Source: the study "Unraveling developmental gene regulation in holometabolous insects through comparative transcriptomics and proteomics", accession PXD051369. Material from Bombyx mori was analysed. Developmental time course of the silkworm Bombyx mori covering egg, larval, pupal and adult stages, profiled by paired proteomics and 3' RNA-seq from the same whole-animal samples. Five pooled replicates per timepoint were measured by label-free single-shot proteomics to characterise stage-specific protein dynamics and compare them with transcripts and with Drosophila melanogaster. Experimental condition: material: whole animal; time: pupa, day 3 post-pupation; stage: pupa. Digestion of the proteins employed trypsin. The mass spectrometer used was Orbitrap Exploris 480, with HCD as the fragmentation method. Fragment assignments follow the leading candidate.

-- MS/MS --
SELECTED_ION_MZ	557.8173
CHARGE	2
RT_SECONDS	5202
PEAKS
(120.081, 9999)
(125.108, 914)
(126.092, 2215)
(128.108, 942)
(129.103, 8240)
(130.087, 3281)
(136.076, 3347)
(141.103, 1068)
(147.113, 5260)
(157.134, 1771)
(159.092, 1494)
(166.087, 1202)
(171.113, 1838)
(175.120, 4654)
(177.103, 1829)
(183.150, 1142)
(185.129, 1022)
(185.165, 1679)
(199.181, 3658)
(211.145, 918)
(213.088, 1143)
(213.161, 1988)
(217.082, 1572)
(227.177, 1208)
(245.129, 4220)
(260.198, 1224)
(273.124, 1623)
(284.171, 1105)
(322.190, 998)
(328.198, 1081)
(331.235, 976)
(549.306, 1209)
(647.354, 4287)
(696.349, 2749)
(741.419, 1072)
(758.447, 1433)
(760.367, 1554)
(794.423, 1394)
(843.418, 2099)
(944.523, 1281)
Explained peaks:
m/z 147.113: y1
m/z 260.198: y2
m/z 331.235: y3
m/z 758.447: y7
m/z 944.523: y8
m/z 171.113: b1
m/z 129.103: y1-H2O
m/z 130.087: y1-NH3
m/z 741.419: y7-NH3
m/z 549.306: prec-NH3^2+
m/z 159.092: imm(W)
Ranking:
  (+42.01)-KWQALDALK - 85%
Molecular formula: C52H83N13O14 | Precursor mass error: +1.6 ppm | Explained intensity: 30% | Cleavages seen: 5 of 8 | Source protein: Putative cuticle protein (BmorCPH3, C0H6F9) | Location: 104-112 | Species: Bombyx mori | Precursor neutral mass: 1113.620 Da | Order not fixed by the main ion series: Q3-D6